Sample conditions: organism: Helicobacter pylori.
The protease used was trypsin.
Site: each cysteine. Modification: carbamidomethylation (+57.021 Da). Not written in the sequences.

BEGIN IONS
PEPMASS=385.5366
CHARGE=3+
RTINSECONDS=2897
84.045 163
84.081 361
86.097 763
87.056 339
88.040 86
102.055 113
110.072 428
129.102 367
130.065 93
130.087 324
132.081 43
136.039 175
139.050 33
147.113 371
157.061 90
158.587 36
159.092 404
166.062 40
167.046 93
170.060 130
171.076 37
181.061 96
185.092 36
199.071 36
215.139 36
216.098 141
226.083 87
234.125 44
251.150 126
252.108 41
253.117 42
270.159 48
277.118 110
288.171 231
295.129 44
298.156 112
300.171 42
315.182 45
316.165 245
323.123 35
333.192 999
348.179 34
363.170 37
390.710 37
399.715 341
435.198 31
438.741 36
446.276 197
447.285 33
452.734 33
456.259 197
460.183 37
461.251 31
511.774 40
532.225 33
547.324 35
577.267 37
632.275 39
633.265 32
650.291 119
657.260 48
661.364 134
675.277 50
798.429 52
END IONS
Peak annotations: 147.113 [y1 +K], 333.192 [y2 +W], 446.276 [y3 +I], 547.324 [y4 +T], 661.364 [y5 +N], 798.429 [y6 +H], 399.715 [y6^2], 456.259 [y7^2 +L], 129.102 [y1-H2O], 130.087 [y1-NH3], 315.182 [y2-H2O], 316.165 [y2-NH3], 158.587 [y2-NH3^2], 390.710 [y6-H2O^2], 511.774 [y8-H2O^2], 226.083 [b2-H2O], 87.056 [a1], 216.098 [a2], 215.139 [internal-TI], 251.150 [internal-LH], 252.108 [internal-HN], 300.171 [internal-IW], 84.045 [Imm-E-H2O], 84.081 [Imm-K-NH3], 86.097 [Imm-L/I], 102.055 [Imm-E], 110.072 [Imm-H], 159.092 [Imm-W]
Peptide: NELHNTIWK
Probability: 0.99
Precursor mass error: -0.0 ppm
Matched intensity: 74%